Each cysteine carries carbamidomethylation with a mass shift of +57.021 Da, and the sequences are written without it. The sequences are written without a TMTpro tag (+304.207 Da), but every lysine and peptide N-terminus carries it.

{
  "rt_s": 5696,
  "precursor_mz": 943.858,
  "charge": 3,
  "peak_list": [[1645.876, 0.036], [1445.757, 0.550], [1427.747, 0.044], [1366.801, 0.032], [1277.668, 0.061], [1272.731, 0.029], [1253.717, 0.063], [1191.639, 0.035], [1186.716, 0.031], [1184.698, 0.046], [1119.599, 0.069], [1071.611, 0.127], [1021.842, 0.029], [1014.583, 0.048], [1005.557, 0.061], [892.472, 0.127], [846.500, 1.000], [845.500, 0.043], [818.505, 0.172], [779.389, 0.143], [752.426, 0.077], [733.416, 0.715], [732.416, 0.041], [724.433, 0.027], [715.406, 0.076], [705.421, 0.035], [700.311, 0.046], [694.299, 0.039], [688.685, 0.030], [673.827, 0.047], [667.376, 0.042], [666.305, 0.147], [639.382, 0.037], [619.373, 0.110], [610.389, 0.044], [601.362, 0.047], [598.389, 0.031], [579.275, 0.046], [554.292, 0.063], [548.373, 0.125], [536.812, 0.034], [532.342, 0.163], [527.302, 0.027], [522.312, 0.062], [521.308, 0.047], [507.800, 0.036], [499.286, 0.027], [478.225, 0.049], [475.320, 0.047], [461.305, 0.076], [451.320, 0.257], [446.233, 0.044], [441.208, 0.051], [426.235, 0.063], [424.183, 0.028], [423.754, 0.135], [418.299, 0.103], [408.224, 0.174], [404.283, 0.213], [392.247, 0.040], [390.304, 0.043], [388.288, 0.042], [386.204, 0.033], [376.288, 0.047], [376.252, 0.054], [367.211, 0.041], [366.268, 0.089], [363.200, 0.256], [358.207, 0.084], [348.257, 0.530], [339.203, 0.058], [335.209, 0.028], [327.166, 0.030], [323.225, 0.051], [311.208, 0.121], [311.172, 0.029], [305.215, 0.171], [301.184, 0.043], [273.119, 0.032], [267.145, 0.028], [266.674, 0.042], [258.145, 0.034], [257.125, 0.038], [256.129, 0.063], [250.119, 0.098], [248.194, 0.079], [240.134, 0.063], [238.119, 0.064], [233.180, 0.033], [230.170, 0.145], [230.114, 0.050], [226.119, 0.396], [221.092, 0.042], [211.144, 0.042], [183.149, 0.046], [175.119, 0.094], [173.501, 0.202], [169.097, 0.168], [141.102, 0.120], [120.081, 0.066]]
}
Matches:
1. VGASNLPAGISLPASANLLLSTDSTR	almost certain
Cleavages seen: 20 of 25 | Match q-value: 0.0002 | Source protein: Amino acid transporter heavy chain SLC3A2 (Slc3a2, Q794F9) | Location: 472-497 | Order taken from the database: P7-A8, S11-L12, P13-A14, S15-A16, S24-T25
Fragment matches:
846.500 b6
733.416 b5
1445.757 y14
226.119 internal PAG
363.200 y3
404.283 b1
818.505 a6
305.215 whole tag
169.097 internal PA
532.342 b3
666.305 y6
779.389 y7
1071.611 b9
892.472 y8
141.102 internal PA-28
619.373 b4
175.119 y1
461.305 b2
715.406 b5-18
1119.599 y10
238.119 internal PAS-18
1253.717 b11-18
256.129 internal PAS
554.292 internal PASANL
426.235 internal PAGIS
240.134 internal GIS-18
1277.668 y12
1005.557 y9
339.203 internal LPAG
441.208 internal PASAN
230.114 internal ASA
478.225 y4
1014.583 b8
601.362 b4-18
376.288 a1
183.149 internal LP-28
1184.698 b10
579.275 y5
1427.747 y14-18
211.144 internal LP
1645.876 y16
705.421 a5
258.145 internal GIS
386.204 internal ASNL
273.119 internal ASN
1366.801 b12-18
327.166 internal PASA

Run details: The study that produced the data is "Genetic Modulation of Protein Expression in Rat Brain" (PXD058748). Origin (species): Rattus norvegicus. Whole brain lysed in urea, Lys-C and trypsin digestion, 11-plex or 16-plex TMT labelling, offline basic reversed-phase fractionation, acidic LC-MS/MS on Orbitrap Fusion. Sample details: material: whole brain. Proteins were proteolysed with trypsin. Instrument = Orbitrap Fusion; fragmentation = HCD.